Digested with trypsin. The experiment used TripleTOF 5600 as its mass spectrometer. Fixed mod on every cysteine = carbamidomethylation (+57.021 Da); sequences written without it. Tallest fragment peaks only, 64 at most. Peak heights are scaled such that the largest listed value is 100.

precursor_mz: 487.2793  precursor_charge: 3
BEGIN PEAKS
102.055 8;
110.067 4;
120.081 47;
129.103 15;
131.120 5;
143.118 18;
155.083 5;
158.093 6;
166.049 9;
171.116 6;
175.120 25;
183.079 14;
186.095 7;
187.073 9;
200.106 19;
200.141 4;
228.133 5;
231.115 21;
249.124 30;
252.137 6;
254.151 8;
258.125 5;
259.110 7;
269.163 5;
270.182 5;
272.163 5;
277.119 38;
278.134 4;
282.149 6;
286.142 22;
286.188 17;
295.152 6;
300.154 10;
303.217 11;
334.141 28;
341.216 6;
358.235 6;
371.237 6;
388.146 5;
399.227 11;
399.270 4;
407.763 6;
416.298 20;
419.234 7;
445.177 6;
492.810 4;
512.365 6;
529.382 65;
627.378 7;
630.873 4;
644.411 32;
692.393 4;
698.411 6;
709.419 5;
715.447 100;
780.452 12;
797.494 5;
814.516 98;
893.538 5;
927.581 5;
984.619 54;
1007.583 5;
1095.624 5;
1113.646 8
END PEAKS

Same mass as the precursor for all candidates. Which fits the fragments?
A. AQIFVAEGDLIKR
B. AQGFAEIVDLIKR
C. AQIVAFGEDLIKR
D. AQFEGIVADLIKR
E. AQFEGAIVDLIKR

The peptide is AQFEGIVADLIKR (D).

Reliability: secure, 99%
Ion assignments:
175.120  y1
303.217  y2
416.298  y3
529.382  y4
644.411  y5
715.447  y6
814.516  y7
407.763  y7++
927.581  y8
984.619  y9
492.810  y9++
1113.646  y10
630.873  y11++
200.106  b2
158.093  y1-NH3
286.188  y2-NH3
399.270  y3-NH3
200.141  y3-NH3++
512.365  y4-NH3
627.378  y5-NH3
698.411  y6-NH3
797.494  y7-NH3
183.079  b2-NH3
187.073  internal-EG
249.124  internal-FE-CO
259.110  internal-FE-H2O
270.182  internal-GIV
277.119  internal-FE
286.142  internal-VAD
300.154  internal-EGI
334.141  internal-FEG
341.216  internal-GIVA
399.227  internal-EGIV
102.055  Imm-E
120.081  Imm-F